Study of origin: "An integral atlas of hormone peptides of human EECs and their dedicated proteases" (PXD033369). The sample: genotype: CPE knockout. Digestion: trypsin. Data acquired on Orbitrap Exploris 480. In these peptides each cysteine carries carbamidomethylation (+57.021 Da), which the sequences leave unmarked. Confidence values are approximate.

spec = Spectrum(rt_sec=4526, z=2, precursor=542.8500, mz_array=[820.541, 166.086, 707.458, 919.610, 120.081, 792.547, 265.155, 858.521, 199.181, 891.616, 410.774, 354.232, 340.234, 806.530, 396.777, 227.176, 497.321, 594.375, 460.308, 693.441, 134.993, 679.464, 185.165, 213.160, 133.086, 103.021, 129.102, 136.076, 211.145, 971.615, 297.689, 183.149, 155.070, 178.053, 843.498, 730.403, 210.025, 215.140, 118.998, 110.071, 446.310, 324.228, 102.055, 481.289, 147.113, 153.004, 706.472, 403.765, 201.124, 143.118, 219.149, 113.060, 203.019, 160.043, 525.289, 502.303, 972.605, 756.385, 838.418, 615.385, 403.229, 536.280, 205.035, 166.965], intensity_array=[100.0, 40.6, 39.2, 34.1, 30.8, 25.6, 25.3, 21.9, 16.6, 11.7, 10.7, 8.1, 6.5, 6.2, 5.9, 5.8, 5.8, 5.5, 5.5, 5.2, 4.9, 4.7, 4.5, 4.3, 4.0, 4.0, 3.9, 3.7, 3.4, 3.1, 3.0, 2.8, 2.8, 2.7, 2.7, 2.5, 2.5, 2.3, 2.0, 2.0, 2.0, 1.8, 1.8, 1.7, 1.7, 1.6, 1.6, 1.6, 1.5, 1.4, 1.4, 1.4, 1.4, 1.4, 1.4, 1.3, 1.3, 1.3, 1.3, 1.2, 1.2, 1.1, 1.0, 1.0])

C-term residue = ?
F (phenylalanine).

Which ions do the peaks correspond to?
{"immonium F": 120.081, "y1": 166.086, "int(PI-CO)": 183.149, "int(IV-CO)": 185.165, "a2": 199.181, "int(PI)": 211.145, "int(IV)": 213.160, "b2": 227.176, "y2": 265.155, "b5^2": 297.689, "int(PII)": 324.228, "b6^2": 354.232, "b7^2": 410.774, "b8^2": 460.308, "int(INRP)": 481.289, "b4": 497.321, "b5": 594.375, "a6": 679.464, "b6": 707.458, "a7": 792.547, "b7": 820.541, "y7": 858.521, "a8": 891.616, "b8": 919.610}

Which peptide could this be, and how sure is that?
{"LINRPIIVF": "secure, 99%"}

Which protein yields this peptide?
Fascin (FSCN1, Q16658), residues 380 to 388.